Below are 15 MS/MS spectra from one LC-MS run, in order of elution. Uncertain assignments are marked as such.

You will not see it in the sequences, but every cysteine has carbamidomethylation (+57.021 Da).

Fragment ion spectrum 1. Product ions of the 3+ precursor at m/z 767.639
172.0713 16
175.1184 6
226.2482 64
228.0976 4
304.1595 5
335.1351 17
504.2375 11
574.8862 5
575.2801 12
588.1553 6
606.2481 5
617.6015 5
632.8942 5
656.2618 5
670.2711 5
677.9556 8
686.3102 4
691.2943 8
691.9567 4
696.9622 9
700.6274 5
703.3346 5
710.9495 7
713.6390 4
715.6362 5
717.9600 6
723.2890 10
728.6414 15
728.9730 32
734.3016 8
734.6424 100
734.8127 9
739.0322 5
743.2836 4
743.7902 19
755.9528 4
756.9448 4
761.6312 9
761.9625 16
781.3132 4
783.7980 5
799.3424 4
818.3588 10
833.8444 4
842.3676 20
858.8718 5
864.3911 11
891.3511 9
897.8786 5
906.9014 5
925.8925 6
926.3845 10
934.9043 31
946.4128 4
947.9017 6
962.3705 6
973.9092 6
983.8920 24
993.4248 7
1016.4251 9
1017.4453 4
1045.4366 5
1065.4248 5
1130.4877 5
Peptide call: NGYGQSQSHNHEGYGQS(+79.97)QSR
Probability correct: 0.50
Competing matches: NGYGQSQSHNHEGYGQSQS(+79.97)R (confidence 0.40)
These differ only in where the modification sits.
Annotated peaks, assuming the first: 172.0713 [b2]; 175.1184 [y1]; 335.1351 [b3]; 656.2618 [y17^3]; 670.2711 [b12^2]; 734.8127 [y13-H3PO4^2]; 761.6312 [precursor-H2O^3]; 761.9625 [precursor-NH3^3]; 842.3676 [y15-H3PO4^2]; 864.3911 [y8-H3PO4]; 891.3511 [y15^2]; 934.9043 [y17-H3PO4^2]; 962.3705 [y8]; 983.8920 [y17^2]; 1016.4251 [y18-H3PO4^2]; 1065.4248 [y18^2]; 1130.4877 [y10-H3PO4]

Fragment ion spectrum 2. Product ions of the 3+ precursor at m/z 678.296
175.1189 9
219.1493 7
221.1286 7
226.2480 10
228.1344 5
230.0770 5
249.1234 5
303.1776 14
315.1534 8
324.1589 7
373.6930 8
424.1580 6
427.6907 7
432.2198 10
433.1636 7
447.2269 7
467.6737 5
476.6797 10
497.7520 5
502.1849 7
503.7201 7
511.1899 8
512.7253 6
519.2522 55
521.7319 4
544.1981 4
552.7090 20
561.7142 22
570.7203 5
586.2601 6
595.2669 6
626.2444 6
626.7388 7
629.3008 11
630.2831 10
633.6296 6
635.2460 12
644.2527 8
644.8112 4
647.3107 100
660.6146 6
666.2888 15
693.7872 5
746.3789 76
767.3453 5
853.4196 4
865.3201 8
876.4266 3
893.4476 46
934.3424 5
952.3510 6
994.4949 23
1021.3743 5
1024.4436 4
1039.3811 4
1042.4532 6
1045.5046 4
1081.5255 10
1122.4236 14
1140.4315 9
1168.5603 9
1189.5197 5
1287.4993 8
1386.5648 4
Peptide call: NDS(+79.97)RPSQSSTFVQSEQR
Probability correct: 0.65
Competing matches: NDSRPS(+79.97)QSSTFVQSEQR (confidence 0.35)
These differ only in where the modification sits.
Annotated peaks, assuming the first: 175.1189 [y1]; 221.1286 [int(TF-CO)]; 228.1344 [int(VQ)]; 230.0770 [b2]; 249.1234 [int(TF)]; 303.1776 [y2]; 315.1534 [y5-H2O^2]; 324.1589 [y5^2]; 373.6930 [y6^2]; 424.1580 [b7-H2O^2]; 427.6907 [b8-H3PO4^2]; 432.2198 [y3]; 433.1636 [b7^2]; 447.2269 [y7^2]; 467.6737 [b8-H2O^2]; 476.6797 [b8^2]; 497.7520 [y8^2]; 511.1899 [b9-H2O^2]; 519.2522 [y4]; 521.7319 [b10-H3PO4^2]; 561.7142 [b10-H2O^2]; 570.7203 [b10^2]; 595.2669 [b11-H3PO4^2]; 629.3008 [y5-H2O]; 630.2831 [y5-NH3]; 635.2460 [b11-H2O^2]; 644.2527 [b11^2]; 647.3107 [y5]; 693.7872 [b12^2]; 746.3789 [y6]; 767.3453 [b7-H3PO4]; 853.4196 [y15-H3PO4^2]; 865.3201 [b7]; 876.4266 [y7-NH3]; 893.4476 [y7]; 934.3424 [b8-H2O]; 952.3510 [b8]; 994.4949 [y8]; 1021.3743 [b9-H2O]; 1039.3811 [b9]; 1042.4532 [b10-H3PO4]; 1081.5255 [y9]; 1122.4236 [b10-H2O]; 1140.4315 [b10]; 1168.5603 [y10]; 1189.5197 [b11-H3PO4]; 1287.4993 [b11]; 1386.5648 [b12]

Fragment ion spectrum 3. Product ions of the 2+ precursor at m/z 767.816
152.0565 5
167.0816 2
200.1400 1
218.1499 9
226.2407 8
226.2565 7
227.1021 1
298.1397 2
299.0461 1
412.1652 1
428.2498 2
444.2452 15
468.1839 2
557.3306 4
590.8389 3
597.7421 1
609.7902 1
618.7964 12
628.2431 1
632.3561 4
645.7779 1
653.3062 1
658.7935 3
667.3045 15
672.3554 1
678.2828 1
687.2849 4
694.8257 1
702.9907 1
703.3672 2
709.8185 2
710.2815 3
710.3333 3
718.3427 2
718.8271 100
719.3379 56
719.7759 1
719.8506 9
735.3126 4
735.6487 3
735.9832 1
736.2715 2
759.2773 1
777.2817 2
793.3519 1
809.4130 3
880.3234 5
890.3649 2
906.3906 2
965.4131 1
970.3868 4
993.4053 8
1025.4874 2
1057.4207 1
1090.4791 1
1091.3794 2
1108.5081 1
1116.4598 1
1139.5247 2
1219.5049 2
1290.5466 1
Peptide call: MS(+79.97)PNSEHDIPEAK
Probability correct: 0.99
Bonds covered: 8 of 12 | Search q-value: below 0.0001 | Order not fixed by the main ion series: M1-S2, S5-E6, P10-E11, A12-K13
Annotated peaks: 200.1400 [y2-H2O]; 218.1499 [y2]; 227.1021 [int(PE)]; 298.1397 [int(PEA)]; 299.0461 [b2]; 412.1652 [b4-H3PO4]; 444.2452 [y4]; 468.1839 [int(NSEH)]; 557.3306 [y5]; 609.7902 [y11-H2O^2]; 618.7964 [y11^2]; 628.2431 [b6-H3PO4]; 645.7779 [b12-H3PO4^2]; 653.3062 [y12-H3PO4^2]; 672.3554 [y6]; 718.8271 [precursor-H3PO4^2]; 809.4130 [y7]; 880.3234 [b8-H3PO4]; 993.4053 [b9-H3PO4]; 1025.4874 [y9]; 1091.3794 [b9]; 1139.5247 [y10]; 1219.5049 [b11-H3PO4]; 1290.5466 [b12-H3PO4]

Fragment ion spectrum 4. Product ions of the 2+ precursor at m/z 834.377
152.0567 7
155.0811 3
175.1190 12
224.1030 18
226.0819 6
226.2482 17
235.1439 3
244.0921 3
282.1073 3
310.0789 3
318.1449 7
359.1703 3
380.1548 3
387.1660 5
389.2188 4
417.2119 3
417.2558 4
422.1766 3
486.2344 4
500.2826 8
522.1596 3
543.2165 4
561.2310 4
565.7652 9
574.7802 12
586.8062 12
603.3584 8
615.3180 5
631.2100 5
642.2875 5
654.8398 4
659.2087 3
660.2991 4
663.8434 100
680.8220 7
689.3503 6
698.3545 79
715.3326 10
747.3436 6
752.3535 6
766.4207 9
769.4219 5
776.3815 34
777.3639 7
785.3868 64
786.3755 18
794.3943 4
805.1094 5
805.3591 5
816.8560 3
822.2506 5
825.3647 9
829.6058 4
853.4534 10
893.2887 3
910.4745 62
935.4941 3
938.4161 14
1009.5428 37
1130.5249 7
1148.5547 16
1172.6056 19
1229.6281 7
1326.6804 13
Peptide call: SSS(+79.97)PGYVGSYSVNKR
Probability correct: 0.99
Bonds covered: 11 of 14 | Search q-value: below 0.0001 | Order not fixed by the main ion series: S11-V12, N13-K14
Annotated peaks: 155.0811 [int(PG)]; 175.1190 [y1]; 244.0921 [b3-H3PO4]; 318.1449 [int(PGY)]; 417.2119 [int(PGYV)]; 417.2558 [y3]; 561.2310 [b6-H3PO4]; 586.8062 [y10^2]; 603.3584 [y5]; 615.3180 [y11^2]; 631.2100 [a6]; 654.8398 [y12-H2O^2]; 659.2087 [b6]; 660.2991 [b7-H3PO4]; 663.8434 [y12^2]; 698.3545 [y13-H3PO4^2]; 747.3436 [y13^2]; 766.4207 [y6]; 785.3868 [precursor-H3PO4^2]; 825.3647 [precursor-H2O^2]; 853.4534 [y7]; 910.4745 [y8]; 1009.5428 [y9]; 1172.6056 [y10]; 1229.6281 [y11]; 1326.6804 [y12]

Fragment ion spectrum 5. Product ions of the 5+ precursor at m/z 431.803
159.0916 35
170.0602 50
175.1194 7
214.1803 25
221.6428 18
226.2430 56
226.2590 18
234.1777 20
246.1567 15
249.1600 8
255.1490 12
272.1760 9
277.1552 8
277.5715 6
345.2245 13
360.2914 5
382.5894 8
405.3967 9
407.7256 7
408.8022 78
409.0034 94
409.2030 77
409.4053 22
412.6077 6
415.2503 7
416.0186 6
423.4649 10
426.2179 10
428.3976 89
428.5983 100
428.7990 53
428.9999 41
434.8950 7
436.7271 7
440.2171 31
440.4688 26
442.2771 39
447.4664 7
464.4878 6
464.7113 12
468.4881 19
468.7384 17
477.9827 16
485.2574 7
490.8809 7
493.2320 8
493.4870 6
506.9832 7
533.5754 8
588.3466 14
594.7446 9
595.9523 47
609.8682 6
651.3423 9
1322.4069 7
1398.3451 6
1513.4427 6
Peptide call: WLSS(+79.97)HYHGGVHDEKPVAR
Probability correct: 0.35
Competing matches: WLS(+79.97)SHYHGGVHDEKPVAR (confidence 0.35); WLSSHY(+79.97)HGGVHDEKPVAR (confidence 0.15)
These differ only in where the modification sits.
Annotated peaks, assuming the first: 159.0916 [W immonium]; 175.1194 [y1]; 221.6428 [y4^2]; 246.1567 [y2]; 272.1760 [a2]; 345.2245 [y3]; 407.7256 [y7^2]; 428.3976 [precursor-NH3^5]; 428.5983 [precursor-NH3^5+i]; 428.7990 [precursor-NH3^5+2i]; 428.9999 [precursor-NH3^5+3i]; 442.2771 [y4]; 651.3423 [y12^2]

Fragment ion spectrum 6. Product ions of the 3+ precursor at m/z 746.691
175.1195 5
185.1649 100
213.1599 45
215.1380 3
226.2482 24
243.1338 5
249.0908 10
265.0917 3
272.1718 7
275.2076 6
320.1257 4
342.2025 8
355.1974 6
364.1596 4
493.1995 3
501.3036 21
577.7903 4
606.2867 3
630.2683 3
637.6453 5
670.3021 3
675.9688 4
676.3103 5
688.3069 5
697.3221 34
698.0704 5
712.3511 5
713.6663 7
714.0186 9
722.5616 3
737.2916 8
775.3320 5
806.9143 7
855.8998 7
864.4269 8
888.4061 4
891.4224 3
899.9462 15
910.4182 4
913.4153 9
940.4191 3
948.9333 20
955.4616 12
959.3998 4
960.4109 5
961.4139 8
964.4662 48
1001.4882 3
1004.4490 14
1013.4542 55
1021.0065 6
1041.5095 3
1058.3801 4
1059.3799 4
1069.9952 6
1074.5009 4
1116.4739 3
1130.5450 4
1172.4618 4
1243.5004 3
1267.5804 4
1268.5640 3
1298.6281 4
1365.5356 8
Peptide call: VIEADSNIEKNDS(+79.97)LEPEKK
Probability correct: 0.98
Bonds covered: 7 of 18 | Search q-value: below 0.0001 | Order not fixed by the main ion series: S6-E15, P16-E17
Annotated peaks: 185.1649 [a2]; 213.1599 [b2]; 215.1380 [int(IE-CO)]; 243.1338 [int(IE)]; 275.2076 [y2]; 342.2025 [b3]; 355.1974 [int(PEK)]; 501.3036 [y4]; 675.9688 [y17^3]; 713.6663 [y18^3]; 806.9143 [y14-H3PO4^2]; 855.8998 [y14^2]; 864.4269 [y15-H3PO4^2]; 899.9462 [y16-H3PO4^2]; 913.4153 [y15^2]; 940.4191 [y16-NH3^2]; 948.9333 [y16^2]; 964.4662 [y17-H3PO4^2]; 1004.4490 [y17-H2O^2]; 1013.4542 [y17^2]; 1021.0065 [y18-H3PO4^2]; 1069.9952 [y18^2]

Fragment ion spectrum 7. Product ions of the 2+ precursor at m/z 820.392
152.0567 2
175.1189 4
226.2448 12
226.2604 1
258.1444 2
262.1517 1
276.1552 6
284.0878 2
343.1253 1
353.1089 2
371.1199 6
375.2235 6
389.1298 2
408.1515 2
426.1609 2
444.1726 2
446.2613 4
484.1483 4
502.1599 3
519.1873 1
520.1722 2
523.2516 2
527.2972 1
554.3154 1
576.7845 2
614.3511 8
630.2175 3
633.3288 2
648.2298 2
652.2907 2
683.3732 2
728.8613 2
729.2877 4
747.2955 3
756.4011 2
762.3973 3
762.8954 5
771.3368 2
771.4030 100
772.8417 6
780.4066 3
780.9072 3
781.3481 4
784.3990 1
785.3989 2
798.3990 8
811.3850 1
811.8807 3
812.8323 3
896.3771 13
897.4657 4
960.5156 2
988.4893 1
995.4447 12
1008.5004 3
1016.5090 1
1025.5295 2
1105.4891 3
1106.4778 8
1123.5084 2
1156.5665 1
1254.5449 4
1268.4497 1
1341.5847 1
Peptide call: IYLHQEGFPGS(+79.97)RR
Probability correct: 0.99
Bonds covered: 4 of 12 | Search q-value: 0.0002 | Order not fixed by the main ion series: I1-H4, Q5-E6, G7-F8, P9-R12
Annotated peaks: 175.1189 [y1]; 527.2972 [b4]; 554.3154 [y5-H3PO4]; 576.7845 [y10-H3PO4^2]; 633.3288 [y11-H3PO4^2]; 652.2907 [y5]; 756.4011 [a6]; 771.4030 [precursor-H3PO4^2]; 781.3481 [y6-H2O]; 784.3990 [b6]; 811.3850 [precursor-H2O^2]; 811.8807 [precursor-NH3^2]; 988.4893 [b8]

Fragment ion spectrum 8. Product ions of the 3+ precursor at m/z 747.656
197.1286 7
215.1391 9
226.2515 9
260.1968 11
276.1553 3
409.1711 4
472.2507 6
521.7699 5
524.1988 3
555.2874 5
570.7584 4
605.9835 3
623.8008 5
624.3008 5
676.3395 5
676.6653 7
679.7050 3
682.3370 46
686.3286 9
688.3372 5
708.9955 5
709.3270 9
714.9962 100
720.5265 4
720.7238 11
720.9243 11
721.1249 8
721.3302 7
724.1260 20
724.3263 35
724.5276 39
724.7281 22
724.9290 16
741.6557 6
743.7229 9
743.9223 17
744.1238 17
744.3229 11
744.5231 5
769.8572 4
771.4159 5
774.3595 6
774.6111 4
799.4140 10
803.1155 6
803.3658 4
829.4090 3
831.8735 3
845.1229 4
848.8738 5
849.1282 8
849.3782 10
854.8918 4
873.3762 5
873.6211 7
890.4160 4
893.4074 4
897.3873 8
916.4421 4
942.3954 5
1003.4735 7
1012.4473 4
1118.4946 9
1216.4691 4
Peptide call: LRSDT(+79.97)MIKDSSNES(+79.97)QEIK
Probability correct: 0.70
Competing matches: LRSDT(+79.97)MIKDSS(+79.97)NESQEIK (confidence 0.15); LRS(+79.97)DTMIKDSSNES(+79.97)QEIK (confidence 0.05)
These differ only in where the modification sits.
Annotated peaks, assuming the first: 260.1968 [y2]; 472.2507 [b4]; 521.7699 [b9-H3PO4^2]; 555.2874 [b5-H3PO4]; 570.7584 [b9^2]; 623.8008 [y11-H3PO4^2]; 624.3008 [y11-H3PO4^2+i]; 686.3286 [b6-H3PO4]; 714.9962 [precursor-H3PO4^3]; 741.6557 [precursor-H2O^3]; 799.4140 [b7-H3PO4]; 829.4090 [y7-H3PO4]; 897.3873 [b7]; 916.4421 [y8-H3PO4]; 942.3954 [b16-H3PO4^2]; 1003.4735 [y9-H3PO4]; 1118.4946 [y10-H3PO4]; 1216.4691 [y10]

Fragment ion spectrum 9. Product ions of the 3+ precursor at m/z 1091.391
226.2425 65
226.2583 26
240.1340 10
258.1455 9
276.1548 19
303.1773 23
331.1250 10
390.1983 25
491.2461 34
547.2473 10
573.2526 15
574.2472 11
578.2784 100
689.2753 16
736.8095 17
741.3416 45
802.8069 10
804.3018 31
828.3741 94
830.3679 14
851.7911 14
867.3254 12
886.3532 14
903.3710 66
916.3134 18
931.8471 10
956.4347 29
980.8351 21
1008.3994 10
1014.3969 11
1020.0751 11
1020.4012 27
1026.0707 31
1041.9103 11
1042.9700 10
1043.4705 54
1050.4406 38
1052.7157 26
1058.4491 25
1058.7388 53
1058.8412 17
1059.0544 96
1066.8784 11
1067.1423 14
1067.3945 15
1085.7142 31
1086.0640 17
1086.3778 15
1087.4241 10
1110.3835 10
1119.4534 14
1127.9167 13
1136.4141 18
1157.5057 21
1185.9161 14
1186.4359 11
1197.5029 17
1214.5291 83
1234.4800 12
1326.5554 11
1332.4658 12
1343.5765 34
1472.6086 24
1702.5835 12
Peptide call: SNEKDDDVFS(+79.97)DS(+79.97)DGEEEGNSQSYSTNEK
Probability correct: 0.99
Bonds covered: 19 of 27 | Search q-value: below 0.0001 | Order not fixed by the main ion series: S1-E3, K4-D5, S10-D11, S12-E15, E27-K28
Annotated peaks: 258.1455 [y2-H2O]; 276.1548 [y2]; 331.1250 [b3]; 390.1983 [y3]; 491.2461 [y4]; 574.2472 [b5]; 578.2784 [y5]; 689.2753 [b6]; 736.8095 [y13^2]; 741.3416 [y6]; 804.3018 [b7]; 828.3741 [y7]; 851.7911 [b15-H3PO4^2]; 903.3710 [b8]; 916.3134 [b16-H3PO4^2]; 956.4347 [y8]; 980.8351 [b17-H3PO4^2]; 1043.4705 [y9]; 1050.4406 [b9]; 1058.7388 [precursor-H3PO4^3]; 1085.7142 [precursor-NH3^3]; 1119.4534 [b10-H3PO4]; 1136.4141 [y20-H3PO4^2]; 1157.5057 [y10]; 1197.5029 [y11-NH3]; 1214.5291 [y11]; 1234.4800 [b11-H3PO4]; 1326.5554 [y12-NH3]; 1332.4658 [b11]; 1343.5765 [y12]; 1472.6086 [y13]; 1702.5835 [b15-H3PO4]

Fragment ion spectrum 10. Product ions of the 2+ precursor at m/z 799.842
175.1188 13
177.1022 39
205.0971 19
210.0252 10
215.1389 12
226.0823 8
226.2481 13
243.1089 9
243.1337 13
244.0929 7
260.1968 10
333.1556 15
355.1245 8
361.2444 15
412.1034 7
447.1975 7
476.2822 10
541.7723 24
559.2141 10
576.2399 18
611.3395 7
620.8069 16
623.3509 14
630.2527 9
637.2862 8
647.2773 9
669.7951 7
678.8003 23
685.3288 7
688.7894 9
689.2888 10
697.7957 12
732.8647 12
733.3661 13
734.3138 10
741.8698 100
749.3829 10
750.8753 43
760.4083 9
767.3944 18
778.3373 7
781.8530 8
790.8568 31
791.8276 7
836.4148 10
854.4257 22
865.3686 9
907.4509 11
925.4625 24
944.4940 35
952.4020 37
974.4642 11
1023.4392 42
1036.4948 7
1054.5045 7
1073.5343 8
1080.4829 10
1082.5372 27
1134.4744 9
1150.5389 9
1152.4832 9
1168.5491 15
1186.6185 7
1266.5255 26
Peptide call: GFQNEASSS(+79.97)SYTLK
Probability correct: 0.90
Competing matches: GFQNEASSSS(+79.97)YTLK (confidence 0.05)
These differ only in where the modification sits.
Bonds covered: 10 of 13 | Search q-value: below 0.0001 | Order not fixed by the main ion series: G1-F2, S10-Y11, L13-K14
Annotated peaks, assuming the first: 177.1022 [a2]; 205.0971 [b2]; 215.1389 [int(TL)]; 226.0823 [int(NE-H2O)]; 243.1089 [int(QN)]; 244.0929 [int(NE)]; 260.1968 [y2]; 333.1556 [b3]; 361.2444 [y3]; 447.1975 [b4]; 559.2141 [b5-NH3]; 576.2399 [b5]; 611.3395 [y5]; 630.2527 [b6-NH3]; 647.2773 [b6]; 688.7894 [y12-H2O^2]; 689.2888 [y12-NH3^2]; 697.7957 [y12^2]; 734.3138 [b7]; 767.3944 [y7-H3PO4]; 778.3373 [y6]; 854.4257 [y8-H3PO4]; 865.3686 [y7]; 925.4625 [y9-H3PO4]; 952.4020 [y8]; 1023.4392 [y9]; 1054.5045 [y10-H3PO4]; 1134.4744 [y10-H2O]; 1152.4832 [y10]; 1168.5491 [y11-H3PO4]; 1266.5255 [y11]

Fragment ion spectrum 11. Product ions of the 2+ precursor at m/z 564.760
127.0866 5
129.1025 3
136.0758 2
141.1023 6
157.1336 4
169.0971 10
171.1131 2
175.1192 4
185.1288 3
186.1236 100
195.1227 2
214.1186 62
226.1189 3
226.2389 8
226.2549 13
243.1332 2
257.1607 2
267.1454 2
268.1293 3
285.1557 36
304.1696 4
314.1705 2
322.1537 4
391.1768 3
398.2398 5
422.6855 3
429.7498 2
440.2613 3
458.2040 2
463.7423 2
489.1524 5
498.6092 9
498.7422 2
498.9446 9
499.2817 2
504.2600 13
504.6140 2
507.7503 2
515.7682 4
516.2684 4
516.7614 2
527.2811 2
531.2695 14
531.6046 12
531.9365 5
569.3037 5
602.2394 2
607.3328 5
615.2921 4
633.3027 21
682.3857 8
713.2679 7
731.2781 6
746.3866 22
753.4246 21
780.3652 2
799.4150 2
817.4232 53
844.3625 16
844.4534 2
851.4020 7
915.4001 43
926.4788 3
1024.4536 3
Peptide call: NVAIELS(+79.97)M(+15.99)R
Probability correct: 0.99
Bonds covered: 7 of 8 | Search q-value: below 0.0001 | Order not fixed by the main ion series: N1-V2
Annotated peaks: 157.1336 [int(AI-CO)]; 171.1131 [int(VA)]; 175.1192 [y1]; 185.1288 [int(AI)]; 186.1236 [a2]; 214.1186 [b2]; 243.1332 [int(IE)]; 257.1607 [a3]; 267.1454 [b3-H2O]; 268.1293 [b3-NH3]; 285.1557 [b3]; 314.1705 [int(AIE)]; 322.1537 [y2]; 391.1768 [y3-H3PO4]; 398.2398 [b4]; 422.6855 [y6^2]; 458.2040 [y7^2]; 489.1524 [y3]; 504.2600 [y4-H3PO4]; 515.7682 [precursor-H3PO4^2]; 516.2684 [precursor-H3PO4^2+i]; 527.2811 [b5]; 602.2394 [y4]; 633.3027 [y5-H3PO4]; 713.2679 [y5-H2O]; 731.2781 [y5]; 746.3866 [y6-H3PO4]; 780.3652 [y6-CH4SO]; 817.4232 [y7-H3PO4]; 844.3625 [y6]; 851.4020 [y7-CH4SO]; 915.4001 [y7]

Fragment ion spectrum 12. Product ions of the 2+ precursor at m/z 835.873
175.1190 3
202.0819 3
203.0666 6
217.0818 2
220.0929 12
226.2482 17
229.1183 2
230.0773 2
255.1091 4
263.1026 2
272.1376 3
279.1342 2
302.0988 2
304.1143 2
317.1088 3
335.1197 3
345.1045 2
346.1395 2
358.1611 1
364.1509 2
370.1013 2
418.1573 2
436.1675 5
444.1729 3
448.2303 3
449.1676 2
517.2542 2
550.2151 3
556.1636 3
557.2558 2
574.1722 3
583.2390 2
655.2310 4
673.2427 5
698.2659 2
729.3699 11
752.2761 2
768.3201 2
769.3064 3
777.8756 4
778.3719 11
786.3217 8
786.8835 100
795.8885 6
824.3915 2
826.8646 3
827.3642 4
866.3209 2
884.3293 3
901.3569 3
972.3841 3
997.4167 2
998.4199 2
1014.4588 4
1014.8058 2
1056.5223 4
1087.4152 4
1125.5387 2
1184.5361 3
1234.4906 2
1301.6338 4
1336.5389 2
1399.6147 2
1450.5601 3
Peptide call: DRPVVTCLDS(+79.97)SWR
Probability correct: 0.85
Competing matches: anything else (confidence 0.15)
Bonds covered: 5 of 12 | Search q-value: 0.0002 | Order not fixed by the main ion series: P3-D9, S11-W12
Annotated peaks: 175.1190 [y1]; 229.1183 [int(LD)]; 255.1091 [b2-NH3]; 272.1376 [b2]; 448.2303 [y3]; 517.2542 [y4-H3PO4]; 729.3699 [y12-H3PO4^2]; 778.3719 [y12^2]; 786.8835 [precursor-H3PO4^2]; 826.8646 [precursor-H2O^2]; 827.3642 [precursor-NH3^2]; 1056.5223 [b9]; 1087.4152 [y8-NH3]; 1125.5387 [b10-H3PO4]; 1301.6338 [y11-H3PO4]; 1399.6147 [y11]

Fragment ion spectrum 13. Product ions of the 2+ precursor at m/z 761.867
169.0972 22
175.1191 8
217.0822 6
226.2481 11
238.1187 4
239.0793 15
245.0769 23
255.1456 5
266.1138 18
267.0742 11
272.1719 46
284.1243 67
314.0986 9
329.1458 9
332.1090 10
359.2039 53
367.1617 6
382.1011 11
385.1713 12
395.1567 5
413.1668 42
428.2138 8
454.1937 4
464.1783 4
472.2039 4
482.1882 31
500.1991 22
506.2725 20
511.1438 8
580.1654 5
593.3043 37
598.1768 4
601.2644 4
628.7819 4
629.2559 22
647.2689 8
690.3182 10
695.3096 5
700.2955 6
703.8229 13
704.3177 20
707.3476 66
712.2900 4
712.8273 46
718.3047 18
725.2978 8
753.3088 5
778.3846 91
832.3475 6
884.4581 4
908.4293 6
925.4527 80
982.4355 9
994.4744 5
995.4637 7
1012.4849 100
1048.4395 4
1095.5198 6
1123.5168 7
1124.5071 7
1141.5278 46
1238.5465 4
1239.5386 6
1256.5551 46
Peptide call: DVNVIS(+79.97)GLPANTSR
Probability correct: 0.50
Competing matches: anything else (confidence 0.50)
Annotated peaks: 175.1191 [y1]; 329.1458 [b3]; 428.2138 [b4]; 884.4581 [y9-H3PO4]; 982.4355 [y9]; 1095.5198 [y10]

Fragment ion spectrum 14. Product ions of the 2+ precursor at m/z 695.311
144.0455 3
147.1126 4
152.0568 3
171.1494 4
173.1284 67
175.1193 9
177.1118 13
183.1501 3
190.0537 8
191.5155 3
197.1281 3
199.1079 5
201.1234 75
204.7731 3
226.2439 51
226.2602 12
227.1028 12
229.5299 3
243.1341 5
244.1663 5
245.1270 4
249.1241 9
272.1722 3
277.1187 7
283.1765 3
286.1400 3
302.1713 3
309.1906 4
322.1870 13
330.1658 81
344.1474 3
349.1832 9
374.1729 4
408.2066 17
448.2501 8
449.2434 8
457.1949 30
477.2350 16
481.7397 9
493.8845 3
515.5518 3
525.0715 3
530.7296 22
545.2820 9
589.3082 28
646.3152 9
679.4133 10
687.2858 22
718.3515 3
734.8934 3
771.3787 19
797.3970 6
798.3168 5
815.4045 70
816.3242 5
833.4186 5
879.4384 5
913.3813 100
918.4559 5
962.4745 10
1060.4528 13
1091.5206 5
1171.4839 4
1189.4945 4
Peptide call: SLEFPEPTS(+79.97)FR
Probability correct: 0.75
Competing matches: SLEFPEPT(+79.97)SFR (confidence 0.20)
These differ only in where the modification sits.
Annotated peaks, assuming the first: 173.1284 [a2]; 175.1193 [y1]; 199.1079 [int(PT)]; 201.1234 [b2]; 227.1028 [int(PE)]; 243.1341 [int(LE)]; 245.1270 [int(FP)]; 249.1241 [int(EF-CO)]; 277.1187 [int(EF)]; 302.1713 [a3]; 322.1870 [y2]; 330.1658 [b3]; 344.1474 [y5^2]; 374.1729 [int(EFP)]; 408.2066 [y7-H3PO4^2]; 449.2434 [a4]; 457.1949 [y7^2]; 477.2350 [b4]; 481.7397 [y8-H3PO4^2]; 530.7296 [y8^2]; 589.3082 [y5-H3PO4]; 646.3152 [precursor-H3PO4^2]; 687.2858 [y5]; 718.3515 [y6-H3PO4]; 798.3168 [y6-H2O]; 815.4045 [y7-H3PO4]; 816.3242 [y6]; 913.3813 [y7]; 962.4745 [y8-H3PO4]; 1060.4528 [y8]; 1091.5206 [y9-H3PO4]; 1171.4839 [y9-H2O]; 1189.4945 [y9]

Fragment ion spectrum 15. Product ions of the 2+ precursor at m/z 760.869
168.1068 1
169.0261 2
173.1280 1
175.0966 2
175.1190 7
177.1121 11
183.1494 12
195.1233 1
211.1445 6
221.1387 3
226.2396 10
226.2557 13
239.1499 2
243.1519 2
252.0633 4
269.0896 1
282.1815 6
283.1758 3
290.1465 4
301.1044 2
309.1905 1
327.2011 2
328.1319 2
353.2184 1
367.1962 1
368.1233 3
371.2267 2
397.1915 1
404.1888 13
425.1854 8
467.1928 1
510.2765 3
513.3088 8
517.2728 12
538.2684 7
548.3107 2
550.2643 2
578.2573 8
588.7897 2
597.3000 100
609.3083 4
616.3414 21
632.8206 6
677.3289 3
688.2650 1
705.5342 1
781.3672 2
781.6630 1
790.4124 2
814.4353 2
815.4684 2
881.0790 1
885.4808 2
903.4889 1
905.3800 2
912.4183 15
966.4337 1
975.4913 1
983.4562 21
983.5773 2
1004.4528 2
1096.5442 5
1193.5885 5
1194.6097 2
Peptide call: LS(+79.97)NVVFRSIPT(+79.97)K
Probability correct: 0.30
Competing matches: LSNVVFRS(+79.97)IPT(+79.97)K (confidence 0.20); anything else (confidence 0.50)
These differ only in where the modification sits.
Annotated peaks, assuming the first: 327.2011 [y3-H3PO4]; 328.1319 [y2]; 425.1854 [y3]; 538.2684 [y4]; 548.3107 [b10-H3PO4^2]; 588.7897 [b10-NH3^2]; 597.3000 [b10^2]; 885.4808 [b8-H3PO4]; 966.4337 [b8-NH3]; 983.4562 [b8]; 1096.5442 [b9]; 1193.5885 [b10]

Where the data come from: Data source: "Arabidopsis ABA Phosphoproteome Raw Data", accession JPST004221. This sample is of Arabidopsis thaliana origin. Experimental condition: strain: Col-0; genotype: wild type; material: root; treatment: abscisic acid (ABA); dose: 50 µM; time: 0 min; extract: phosphopeptide enrichment (HAMMOC). The protease here was trypsin. Setup: Q Exactive, HCD.